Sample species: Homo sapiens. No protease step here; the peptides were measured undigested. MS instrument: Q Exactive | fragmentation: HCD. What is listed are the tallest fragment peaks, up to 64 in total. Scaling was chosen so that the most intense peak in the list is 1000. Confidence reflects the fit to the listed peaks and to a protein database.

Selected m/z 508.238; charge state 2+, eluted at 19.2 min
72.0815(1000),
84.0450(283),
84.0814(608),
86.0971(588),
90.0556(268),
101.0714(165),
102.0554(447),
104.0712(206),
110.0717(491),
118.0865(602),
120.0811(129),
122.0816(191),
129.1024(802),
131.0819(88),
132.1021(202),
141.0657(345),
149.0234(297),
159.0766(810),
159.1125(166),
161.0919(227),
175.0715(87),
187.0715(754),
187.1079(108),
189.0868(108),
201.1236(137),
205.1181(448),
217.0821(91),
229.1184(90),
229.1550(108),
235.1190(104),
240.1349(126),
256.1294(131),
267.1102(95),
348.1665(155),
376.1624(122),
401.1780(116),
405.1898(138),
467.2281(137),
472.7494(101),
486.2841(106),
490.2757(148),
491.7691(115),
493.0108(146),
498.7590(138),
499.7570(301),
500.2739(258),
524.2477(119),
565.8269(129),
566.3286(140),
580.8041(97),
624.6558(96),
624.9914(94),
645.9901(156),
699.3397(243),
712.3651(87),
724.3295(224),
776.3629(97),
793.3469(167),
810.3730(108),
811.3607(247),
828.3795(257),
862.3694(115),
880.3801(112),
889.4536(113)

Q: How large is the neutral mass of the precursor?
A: It is 1014.461 Da, since (m/z − 1.00728) × 2 gives that value.

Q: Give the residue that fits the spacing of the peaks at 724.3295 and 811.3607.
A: The peaks are 87.0312 apart, matching serine (S) with residue mass 87.0320.

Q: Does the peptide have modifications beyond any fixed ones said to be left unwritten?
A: No, none.

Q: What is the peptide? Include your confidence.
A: VEHTQESSV
P(correct): 0.99

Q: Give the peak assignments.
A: immonium V = 72.0815, immonium E-H2O = 84.0450, immonium Q = 101.0714, immonium E = 102.0554, immonium H = 110.0717, y1 = 118.0865, y2-H2O = 187.1079, a2 = 201.1236, y2 = 205.1181, b2 = 229.1184, b3-H2O = 348.1665, b4 = 467.2281, b6 = 724.3295, b7-H2O = 793.3469, b7 = 811.3607, b8-H2O = 880.3801